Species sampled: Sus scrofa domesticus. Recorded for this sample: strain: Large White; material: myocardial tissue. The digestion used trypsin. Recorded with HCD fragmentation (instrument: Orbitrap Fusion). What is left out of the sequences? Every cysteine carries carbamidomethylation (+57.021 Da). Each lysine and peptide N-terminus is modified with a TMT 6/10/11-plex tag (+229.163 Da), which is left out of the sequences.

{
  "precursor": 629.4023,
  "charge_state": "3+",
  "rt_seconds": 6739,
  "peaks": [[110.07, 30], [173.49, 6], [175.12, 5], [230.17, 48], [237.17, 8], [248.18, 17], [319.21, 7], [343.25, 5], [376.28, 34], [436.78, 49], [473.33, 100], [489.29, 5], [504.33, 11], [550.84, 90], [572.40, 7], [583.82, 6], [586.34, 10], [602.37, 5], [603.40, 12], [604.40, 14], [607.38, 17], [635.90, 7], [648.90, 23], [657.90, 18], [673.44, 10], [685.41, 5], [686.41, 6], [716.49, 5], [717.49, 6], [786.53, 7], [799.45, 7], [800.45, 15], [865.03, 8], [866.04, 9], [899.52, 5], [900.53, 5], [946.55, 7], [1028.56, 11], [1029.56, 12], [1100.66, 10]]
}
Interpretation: IKGDIDITVPK, probability 99%
Chemical formula: C78[13C]12H155N16[15N]3O23 | Monoisotopic mass: 1885.1857 Da | Explained intensity: 64% | Backbone bonds with an ion: 7 of 10 | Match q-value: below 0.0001 | Precursor neutral mass: 1885.185 Da | Stretches of unproven order: K2-D4, I5-D6
Fragment matches: 376.28 (y1), 473.33 (y2), 237.17 (y2^2+), 572.40 (y3), 673.44 (y4), 786.53 (y5), 343.25 (b1), 436.78 (b4^2+), 1100.66 (b6), 550.84 (b6^2+), 607.38 (b7^2+), 657.90 (b8^2+), 648.90 (b8-18^2+), 230.17 (intact tag)